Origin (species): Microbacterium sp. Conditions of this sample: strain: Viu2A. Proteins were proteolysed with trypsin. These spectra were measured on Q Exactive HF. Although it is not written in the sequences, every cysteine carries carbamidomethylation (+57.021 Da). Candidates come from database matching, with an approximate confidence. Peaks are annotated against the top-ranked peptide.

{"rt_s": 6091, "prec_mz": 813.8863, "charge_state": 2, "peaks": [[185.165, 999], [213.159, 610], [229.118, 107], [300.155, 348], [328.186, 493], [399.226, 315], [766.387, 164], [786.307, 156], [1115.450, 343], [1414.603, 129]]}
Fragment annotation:
- 786.307: y6
- 1115.450: y9 +DTL
- 1414.603: y12 +DAI
- 213.159: b2 +VL
- 328.186: b3 +D
- 399.226: b4 +A
- 185.165: a2
- 229.118: internal-LD
- 300.155: internal-LDA
Best candidate: VLDAIDTLHWEDEA
How sure: 0.90
Competing matches: none close
Modified residues: none
Theoretical neutral mass: 1625.7573 Da
Neutral mass: 1625.758 Da